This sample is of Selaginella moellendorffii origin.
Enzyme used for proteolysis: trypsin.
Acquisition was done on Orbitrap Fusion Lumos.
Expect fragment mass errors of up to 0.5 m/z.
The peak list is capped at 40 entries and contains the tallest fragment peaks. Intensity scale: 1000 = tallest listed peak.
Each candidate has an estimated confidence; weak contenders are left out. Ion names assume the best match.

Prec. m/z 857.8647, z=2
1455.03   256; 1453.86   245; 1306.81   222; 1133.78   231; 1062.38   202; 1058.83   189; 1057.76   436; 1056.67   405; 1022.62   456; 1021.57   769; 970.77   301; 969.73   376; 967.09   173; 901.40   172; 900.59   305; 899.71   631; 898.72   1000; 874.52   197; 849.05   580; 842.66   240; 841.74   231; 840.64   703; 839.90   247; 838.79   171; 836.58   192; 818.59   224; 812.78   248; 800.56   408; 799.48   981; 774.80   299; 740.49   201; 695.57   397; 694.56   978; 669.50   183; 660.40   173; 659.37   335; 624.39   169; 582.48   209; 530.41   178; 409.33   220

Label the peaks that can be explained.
{"y3": 409.33, "b5": 530.41, "b6": 659.37, "b6 M+1": 660.40, "y6": 694.56, "y6 M+1": 695.57, "b8-H2O": 799.48, "b8-H2O M+1": 800.56, "precursor-H2O++": 849.05, "b9": 874.52, "y8": 898.72, "y8 M+1": 899.71, "y9": 969.73, "b10": 1021.57, "b10 M+1": 1022.62, "y10": 1056.67, "b13": 1306.81, "b14": 1453.86, "b14 M+1": 1455.03}

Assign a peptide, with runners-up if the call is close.
  (-17.03)-QDSSEESAGFGDLFSR [0.99]

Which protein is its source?
Uncharacterized protein GLT4-2 (GLT4-2, D8QMH6), residues 237 to 252; the same sequence is also encoded elsewhere (other genes: 1).

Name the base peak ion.
The peak at m/z 898.72 belongs to y8, i.e. the last 8 residues (GFGDLFSR), charge 1+.

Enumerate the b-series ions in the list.
b5, b6, b9, b10, b13 and b14.